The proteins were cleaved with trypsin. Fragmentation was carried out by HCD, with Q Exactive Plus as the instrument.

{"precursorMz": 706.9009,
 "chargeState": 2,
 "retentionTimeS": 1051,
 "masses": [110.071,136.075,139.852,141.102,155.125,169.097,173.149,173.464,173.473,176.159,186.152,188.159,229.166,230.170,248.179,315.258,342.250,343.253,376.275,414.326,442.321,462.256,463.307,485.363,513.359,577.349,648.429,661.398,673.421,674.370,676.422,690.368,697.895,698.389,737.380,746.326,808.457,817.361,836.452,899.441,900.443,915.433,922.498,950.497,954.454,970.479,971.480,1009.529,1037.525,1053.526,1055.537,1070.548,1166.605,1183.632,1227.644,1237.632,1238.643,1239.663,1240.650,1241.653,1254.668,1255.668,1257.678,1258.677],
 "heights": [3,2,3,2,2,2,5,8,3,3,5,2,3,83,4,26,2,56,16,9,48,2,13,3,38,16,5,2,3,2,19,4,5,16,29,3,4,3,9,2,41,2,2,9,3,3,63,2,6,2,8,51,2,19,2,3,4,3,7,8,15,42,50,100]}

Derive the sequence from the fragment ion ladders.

The precursor has m/z 706.9009 and charge 2+, which gives a neutral mass of 1411.787 Da.

With water plus a proton (19.018) as the starting point, the y ladder from the C-terminus reads:
y1 376.275: +357.257 = K(+229.16)
y2 463.307: +87.032 = S
y3 577.349: +114.042 = N
y4 737.380: +160.031 = C(+57.02)
y5 900.443: +163.063 = Y
y6 971.480: +71.037 = A
y7 1070.548: +99.068 = V
What remains between the final y ion and the whole peptide (MH+)? 342.25 = L/I with the terminal +229.16

b ions: N-terminus first, starting mass one proton (1.007):
b1 343.253: +342.246 = L/I with the terminal +229.16
b2 442.321: +99.068 = V
b3 513.359: +71.038 = A
b4 676.422: +163.063 = Y
b5 836.452: +160.030 = C(+57.02)
b6 950.497: +114.045 = N
b7 1037.525: +87.028 = S
From the last b ion to the whole peptide (MH+, less water): 357.26 = K(+229.16)

Peptide matched to the spectrum: (tmt)-LVAYC(cam)NSK(tmt), computed mass 1411.790 Da. The steps do not tell L from I, so the letters chosen there are not shown by the ladders.

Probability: 0.99
Labelled peaks: Y immonium 136.075; tag ion 230.170; a1 315.258; b1 343.253; y1 376.275; a2 414.326; b2 442.321; y2 463.307; a3 485.363; b3 513.359; y3 577.349; a4 648.429; b4 676.422; p-H2O^2 697.895; p-NH3^2 698.389; y4 737.380; a5 808.457; b5 836.452; y5 900.443; a6 922.498; b6 950.497; y6-NH3 954.454; y6 971.480; a7 1009.529; b7 1037.525; y7-NH3 1053.526; y7 1070.548